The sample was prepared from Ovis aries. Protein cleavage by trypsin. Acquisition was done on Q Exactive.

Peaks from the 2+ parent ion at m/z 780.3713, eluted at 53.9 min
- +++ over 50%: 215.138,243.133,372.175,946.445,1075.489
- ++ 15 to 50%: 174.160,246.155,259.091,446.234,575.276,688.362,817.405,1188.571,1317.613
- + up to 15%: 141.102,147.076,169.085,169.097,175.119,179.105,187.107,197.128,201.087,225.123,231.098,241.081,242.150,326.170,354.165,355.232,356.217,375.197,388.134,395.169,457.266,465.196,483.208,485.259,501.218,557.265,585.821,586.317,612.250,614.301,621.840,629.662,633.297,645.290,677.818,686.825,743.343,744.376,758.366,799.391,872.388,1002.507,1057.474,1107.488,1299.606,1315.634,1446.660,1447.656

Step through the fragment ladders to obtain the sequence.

The neutral mass is 1558.728 Da for the 2+ precursor at m/z 780.3713.

Stepping through the y ions from the C-terminus, beginning from water plus a proton (19.018):
y2 246.155: +227.137 = a gap that fits A + R, or L/I + N, or Q + V (order open)
y3 375.197: +129.042 = E
y4 446.234: +71.037 = A
y5 575.276: +129.042 = E
y6 688.362: +113.086 = L/I
y7 817.405: +129.043 = E
y8 946.445: +129.040 = E
y9 1075.489: +129.044 = E
y10 1188.571: +113.082 = L/I
y11 1317.613: +129.042 = E
y12 1446.660: +129.047 = E
Last y ion to whole peptide (MH+): 113.08 = L/I

Take a proton (1.007) as the start and read the b series from the N-terminus:
b2 243.133: +242.126 = a gap that fits E + L/I, or K + N (order open)
b3 372.175: +129.042 = E
b4 485.259: +113.084 = L/I
b5 614.301: +129.042 = E
b6 743.343: +129.042 = E
b7 872.388: +129.045 = E

So far the sequence reads LEELEEELEAE[227.137], with masses in place of the unread parts. L stands for leucine or isoleucine, which have the same mass.

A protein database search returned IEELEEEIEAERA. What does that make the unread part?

227.137: RA, 227.138 by calculation
Peptide mass: 1558.736 Da (calculated).

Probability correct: 90%
Interpreted peaks: 243.133 [b2] | 1075.489 [y9] | 372.175 [b3] | 946.445 [y8] | 215.138 [a2] | 817.405 [y7] | 1188.571 [y10] | 1317.613 [y11] | 575.276 [y5] | 688.362 [y6] | 259.091 [internal EE] | 446.234 [y4] | 246.155 [y2] | 501.218 [internal EELE] | 354.165 [b3-H2O] | 614.301 [b5] | 1057.474 [y9-H2O] | 225.123 [b2-H2O] | 485.259 [b4] | 241.081 [internal EE-H2O] | 375.197 [y3] | 1299.606 [y11-H2O] | 1447.656 [y12 M+1] | 1446.660 [y12] | 872.388 [b7] | 557.265 [y5-H2O] | 388.134 [internal EEE] | 743.343 [b6] | 231.098 [internal EE-CO] | 201.087 [internal EA] | 799.391 [y7-H2O] | 457.266 [a4]